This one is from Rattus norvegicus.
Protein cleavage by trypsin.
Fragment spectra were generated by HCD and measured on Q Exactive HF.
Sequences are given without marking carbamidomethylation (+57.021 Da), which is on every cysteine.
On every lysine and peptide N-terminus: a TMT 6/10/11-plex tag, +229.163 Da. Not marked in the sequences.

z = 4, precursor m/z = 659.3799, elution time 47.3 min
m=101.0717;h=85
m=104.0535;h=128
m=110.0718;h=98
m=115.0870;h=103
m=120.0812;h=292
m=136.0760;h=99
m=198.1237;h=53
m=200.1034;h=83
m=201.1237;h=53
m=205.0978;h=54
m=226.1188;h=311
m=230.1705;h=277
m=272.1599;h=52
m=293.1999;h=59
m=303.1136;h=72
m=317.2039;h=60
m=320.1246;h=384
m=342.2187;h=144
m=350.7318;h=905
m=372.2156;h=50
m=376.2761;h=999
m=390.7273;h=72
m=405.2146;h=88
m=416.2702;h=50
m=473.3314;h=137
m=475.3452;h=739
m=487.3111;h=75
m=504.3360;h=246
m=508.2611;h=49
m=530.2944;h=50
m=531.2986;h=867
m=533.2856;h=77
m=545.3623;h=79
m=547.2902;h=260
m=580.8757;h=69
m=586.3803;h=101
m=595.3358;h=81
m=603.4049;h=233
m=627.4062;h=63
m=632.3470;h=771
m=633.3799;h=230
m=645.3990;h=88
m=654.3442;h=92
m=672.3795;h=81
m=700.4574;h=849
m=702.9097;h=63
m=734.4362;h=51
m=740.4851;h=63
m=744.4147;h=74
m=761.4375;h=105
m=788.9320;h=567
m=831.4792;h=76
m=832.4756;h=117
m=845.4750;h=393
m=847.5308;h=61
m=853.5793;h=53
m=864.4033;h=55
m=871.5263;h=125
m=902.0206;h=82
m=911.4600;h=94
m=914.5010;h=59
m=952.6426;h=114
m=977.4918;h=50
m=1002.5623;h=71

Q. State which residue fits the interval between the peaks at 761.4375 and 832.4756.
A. The two peaks differ by 71.0381; this matches alanine (A), residue mass 71.0371.

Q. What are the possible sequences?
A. GLGAVILVHAEN(deam)GDLIAQEQK
Est. probability: 98%

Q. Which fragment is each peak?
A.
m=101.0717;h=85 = imm(Q)
m=104.0535;h=128 = ?
m=110.0718;h=98 = imm(H)
m=115.0870;h=103 = ?
m=120.0812;h=292 = ?
m=136.0760;h=99 = ?
m=198.1237;h=53 = ?
m=200.1034;h=83 = ?
m=201.1237;h=53 = ?
m=205.0978;h=54 = ?
m=226.1188;h=311 = ?
m=230.1705;h=277 = cleaved tag
m=272.1599;h=52 = ?
m=293.1999;h=59 = ?
m=303.1136;h=72 = ?
m=317.2039;h=60 = ?
m=320.1246;h=384 = ?
m=342.2187;h=144 = ?
m=350.7318;h=905 = ?
m=372.2156;h=50 = y4-H2O++
m=376.2761;h=999 = y1
m=390.7273;h=72 = ?
m=405.2146;h=88 = ?
m=416.2702;h=50 = ?
m=473.3314;h=137 = ?
m=475.3452;h=739 = ?
m=487.3111;h=75 = y2-NH3
m=504.3360;h=246 = y2
m=508.2611;h=49 = ?
m=530.2944;h=50 = ?
m=531.2986;h=867 = ?
m=533.2856;h=77 = ?
m=545.3623;h=79 = b9++
m=547.2902;h=260 = ?
m=580.8757;h=69 = b10++
m=586.3803;h=101 = ?
m=595.3358;h=81 = ?
m=603.4049;h=233 = ?
m=627.4062;h=63 = b5
m=632.3470;h=771 = y15+++
m=633.3799;h=230 = y3
m=645.3990;h=88 = b11++
m=654.3442;h=92 = ?
m=672.3795;h=81 = ?
m=700.4574;h=849 = ?
m=702.9097;h=63 = b12++
m=734.4362;h=51 = ?
m=740.4851;h=63 = b6
m=744.4147;h=74 = y4-NH3
m=761.4375;h=105 = y4
m=788.9320;h=567 = b14++
m=831.4792;h=76 = ?
m=832.4756;h=117 = y5
m=845.4750;h=393 = b15++
m=847.5308;h=61 = ?
m=853.5793;h=53 = b7
m=864.4033;h=55 = ?
m=871.5263;h=125 = ?
m=902.0206;h=82 = b16++
m=911.4600;h=94 = ?
m=914.5010;h=59 = ?
m=952.6426;h=114 = b8
m=977.4918;h=50 = ?
m=1002.5623;h=71 = ?

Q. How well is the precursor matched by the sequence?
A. m/z (calc) = 659.3771; error = +4.2 ppm.

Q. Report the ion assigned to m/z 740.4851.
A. Peak at m/z 740.4851, assigned b6: the first 6 residues (GLGAVI), charge 1+.

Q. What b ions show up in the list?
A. b5, b6, b7, b8, b9, b10, b11, b12, b14, b15 and b16.